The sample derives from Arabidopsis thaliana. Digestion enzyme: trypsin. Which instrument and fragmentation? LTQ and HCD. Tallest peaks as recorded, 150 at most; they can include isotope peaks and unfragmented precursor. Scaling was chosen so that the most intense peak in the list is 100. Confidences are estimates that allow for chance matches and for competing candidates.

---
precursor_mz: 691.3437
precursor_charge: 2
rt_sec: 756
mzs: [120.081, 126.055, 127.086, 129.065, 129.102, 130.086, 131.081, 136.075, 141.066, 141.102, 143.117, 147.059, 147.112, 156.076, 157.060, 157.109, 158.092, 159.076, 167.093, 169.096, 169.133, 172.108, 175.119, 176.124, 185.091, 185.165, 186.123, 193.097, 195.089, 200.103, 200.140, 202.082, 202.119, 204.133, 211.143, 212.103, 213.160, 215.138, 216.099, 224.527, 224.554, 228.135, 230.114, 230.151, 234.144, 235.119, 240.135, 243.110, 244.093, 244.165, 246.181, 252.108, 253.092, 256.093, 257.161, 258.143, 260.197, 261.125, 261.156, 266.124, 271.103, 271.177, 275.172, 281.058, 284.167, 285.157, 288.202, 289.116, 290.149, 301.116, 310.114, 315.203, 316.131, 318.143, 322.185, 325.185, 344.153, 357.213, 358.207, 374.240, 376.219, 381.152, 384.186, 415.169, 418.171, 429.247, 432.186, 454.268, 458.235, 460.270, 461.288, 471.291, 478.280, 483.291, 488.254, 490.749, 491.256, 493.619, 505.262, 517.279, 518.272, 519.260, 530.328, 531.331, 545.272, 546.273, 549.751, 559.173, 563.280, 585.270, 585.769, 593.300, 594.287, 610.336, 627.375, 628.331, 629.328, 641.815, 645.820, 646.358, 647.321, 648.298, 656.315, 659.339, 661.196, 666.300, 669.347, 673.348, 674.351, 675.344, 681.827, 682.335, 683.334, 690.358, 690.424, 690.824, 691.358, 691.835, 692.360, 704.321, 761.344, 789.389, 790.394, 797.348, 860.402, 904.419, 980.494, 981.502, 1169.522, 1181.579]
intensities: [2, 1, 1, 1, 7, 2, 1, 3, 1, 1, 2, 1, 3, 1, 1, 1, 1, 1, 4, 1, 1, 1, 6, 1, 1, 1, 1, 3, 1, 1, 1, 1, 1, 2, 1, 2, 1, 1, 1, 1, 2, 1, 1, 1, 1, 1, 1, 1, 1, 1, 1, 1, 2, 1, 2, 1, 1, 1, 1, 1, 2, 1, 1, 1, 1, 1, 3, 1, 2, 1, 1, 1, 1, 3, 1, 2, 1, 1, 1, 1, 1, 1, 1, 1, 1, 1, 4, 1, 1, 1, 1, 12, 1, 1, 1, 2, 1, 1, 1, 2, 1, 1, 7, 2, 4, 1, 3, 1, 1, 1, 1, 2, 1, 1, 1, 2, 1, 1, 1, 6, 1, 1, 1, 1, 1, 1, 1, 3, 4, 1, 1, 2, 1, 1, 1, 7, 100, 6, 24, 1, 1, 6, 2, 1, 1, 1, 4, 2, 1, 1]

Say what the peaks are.
y1	175.119
y2	290.149
y4	458.235
y7	789.389
y8	904.419
y9^2	549.751
y10	1169.522
y10^2	585.270
y11^2	641.815
b2	213.160
b4	478.280
b5	593.300
y1-H2O	157.109
y1-NH3	158.092
y3-NH3	344.153
b4-H2O	460.270
a2	185.165
precursor-H2O^2	682.335
Y immonium	136.075
y1 iso1	176.124
y10^2 iso1	585.769
y7 iso1	790.394

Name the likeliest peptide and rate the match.
VIAH(+57.02)DPYAPADR (good)

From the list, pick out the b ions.
b2, b4 and b5.

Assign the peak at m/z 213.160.
The signal at m/z 213.160 is annotated b2: the first 2 residues (VI), charge 1+.